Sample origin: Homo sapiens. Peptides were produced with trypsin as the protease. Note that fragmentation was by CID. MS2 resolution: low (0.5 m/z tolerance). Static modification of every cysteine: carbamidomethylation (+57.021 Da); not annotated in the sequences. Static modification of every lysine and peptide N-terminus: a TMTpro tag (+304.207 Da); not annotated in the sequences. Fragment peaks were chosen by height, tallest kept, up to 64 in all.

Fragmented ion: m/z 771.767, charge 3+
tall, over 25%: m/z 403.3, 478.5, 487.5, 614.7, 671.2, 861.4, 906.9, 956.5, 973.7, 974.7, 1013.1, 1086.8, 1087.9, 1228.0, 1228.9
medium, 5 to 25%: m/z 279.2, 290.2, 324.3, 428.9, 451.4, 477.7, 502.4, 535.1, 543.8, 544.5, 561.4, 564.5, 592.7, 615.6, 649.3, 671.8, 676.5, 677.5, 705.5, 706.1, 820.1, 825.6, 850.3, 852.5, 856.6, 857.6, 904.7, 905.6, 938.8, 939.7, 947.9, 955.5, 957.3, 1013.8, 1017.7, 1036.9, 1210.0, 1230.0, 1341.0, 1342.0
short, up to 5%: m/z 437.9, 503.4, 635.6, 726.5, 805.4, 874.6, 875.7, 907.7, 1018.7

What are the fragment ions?
b14^2 = 956.5, y10^2 = 614.7, y10 = 1228.0, b7 = 1086.8, b6 = 973.7, y10 iso1 = 1228.9, y11^2 = 671.2, b13^2 = 906.9, y3 = 403.3, b6 iso1 = 974.7, b6^2 = 487.5, b7 iso1 = 1087.9, y7 = 904.7, b3 = 676.5, y4 = 502.4, y2 = 290.2, b2-NH3 = 544.5, b5-H2O = 856.6, b10^2 = 705.5, b12^2 = 850.3, y7 iso1 = 905.6, b8^2 = 592.7, b9^2 = 649.3, b3 iso1 = 677.5, y8 = 1017.7, b2 = 561.4, y11 = 1341.0, y8 iso1 = 1018.7, y4 iso1 = 503.4, b5 = 874.6

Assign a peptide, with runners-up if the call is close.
{"QQDPTVLPLLECIVLDR": 0.99}

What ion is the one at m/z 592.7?
m/z 592.7, ion b8^2, the first 8 residues (QQDPTVLP), charge 2+.

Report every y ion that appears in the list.
y2, y3, y4, y7, y8, y10 and y11.

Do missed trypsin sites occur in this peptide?
Missed cleavages: none.

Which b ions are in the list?
b2, b3, b5, b6, b7, b8, b9, b10, b12, b13 and b14.